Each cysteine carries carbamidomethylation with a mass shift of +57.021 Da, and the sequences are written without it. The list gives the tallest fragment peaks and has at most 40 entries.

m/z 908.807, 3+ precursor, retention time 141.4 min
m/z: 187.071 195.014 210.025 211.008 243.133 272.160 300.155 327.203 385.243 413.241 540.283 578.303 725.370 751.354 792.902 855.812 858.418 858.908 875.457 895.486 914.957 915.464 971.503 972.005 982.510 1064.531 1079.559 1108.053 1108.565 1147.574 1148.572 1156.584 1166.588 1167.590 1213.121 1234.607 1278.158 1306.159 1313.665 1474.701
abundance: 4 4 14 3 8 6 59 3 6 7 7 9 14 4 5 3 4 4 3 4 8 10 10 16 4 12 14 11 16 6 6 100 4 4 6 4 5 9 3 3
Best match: LGELPSWILMRDFSPSGIFGAFQR
Probability: 99%
Lower-ranked matches: none in contention
PTMs: none
Calculated mass: 2723.3894 Da
Matched intensity: 88%
Source protein: ATP synthase F(0) complex subunit f, mitochondrial (ATP5MF, P56134)
Neutral mass: 2723.399 Da
Order taken from the database: G2-E3, R11-D12, G17-I18, G20-R24
Interpreted peaks: y5 = 578.303; y6 = 725.370; y8 = 895.486; y9 = 982.510; y10 = 1079.559; y10++ = 540.283; y11 = 1166.588; y12 = 1313.665; y14++ = 792.902; y15++ = 858.418; y16++ = 914.957; y17++ = 971.503; y18++ = 1064.531; y19++ = 1108.053; y20++ = 1156.584; y21++ = 1213.121; y23++ = 1306.159; b3 = 300.155; b4 = 413.241; b16++ = 915.464; y11-H2O = 1148.572; y20-H2O++ = 1147.574; a3 = 272.160; a4 = 385.243; internal GE = 187.071; internal EL = 243.133; y17++ isotope = 972.005; y19++ isotope = 1108.565; y11 isotope = 1167.590

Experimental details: The study's record names Homo sapiens and Mus musculus. Proteins were proteolysed with trypsin. MS/MS acquired on Q Exactive.